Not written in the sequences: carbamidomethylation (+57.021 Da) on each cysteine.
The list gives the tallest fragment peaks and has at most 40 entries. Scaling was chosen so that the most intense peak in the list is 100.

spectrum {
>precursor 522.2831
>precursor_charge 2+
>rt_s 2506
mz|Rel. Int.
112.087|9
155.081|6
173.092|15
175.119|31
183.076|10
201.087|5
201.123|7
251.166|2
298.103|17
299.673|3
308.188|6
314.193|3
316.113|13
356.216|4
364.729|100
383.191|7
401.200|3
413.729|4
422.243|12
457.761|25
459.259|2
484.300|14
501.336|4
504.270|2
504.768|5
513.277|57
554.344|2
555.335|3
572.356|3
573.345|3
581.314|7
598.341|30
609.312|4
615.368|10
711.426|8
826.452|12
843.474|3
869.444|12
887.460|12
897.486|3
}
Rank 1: EADINGLRR (confidence 75%); alternatively EADLNGLRR (confidence 25%)
Neutral mass: 1042.552 Da
Ion assignments (first sequence):
| m/z | ion |
|---|---|
| 112.09 | imm R-NH3 |
| 173.09 | a2 |
| 175.12 | y1 |
| 183.08 | b2-H2O |
| 201.09 | b2 |
| 251.17 | y4++ |
| 298.10 | b3-H2O |
| 299.67 | y5-NH3++ |
| 308.19 | y5++ |
| 314.19 | y2-NH3 |
| 316.11 | b3 |
| 356.22 | y6-NH3++ |
| 364.73 | y6++ |
| 413.73 | y7-NH3++ |
| 422.24 | y7++ |
| 457.76 | y8++ |
| 484.30 | y4-NH3 |
| 513.28 | prec-H2O++ |
| 598.34 | y5-NH3 |
| 615.37 | y5 |
| 711.43 | y6-NH3 |
| 826.45 | y7-NH3 |
| 843.47 | y7 |
| 869.44 | b8 |
| 897.49 | y8-NH3 |

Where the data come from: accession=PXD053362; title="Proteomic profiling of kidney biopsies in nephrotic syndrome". Sample source (organism): Homo sapiens. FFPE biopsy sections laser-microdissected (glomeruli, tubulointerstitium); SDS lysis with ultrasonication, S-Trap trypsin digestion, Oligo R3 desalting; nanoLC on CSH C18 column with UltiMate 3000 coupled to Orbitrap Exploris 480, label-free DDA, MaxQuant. Recorded for this sample: material: laser-microdissected kidney biopsy tissue (FFPE); clinical group: idiopathic nephrotic syndrome. The digestion used trypsin. The spectra come from Orbitrap Exploris 480, and fragmentation was by HCD.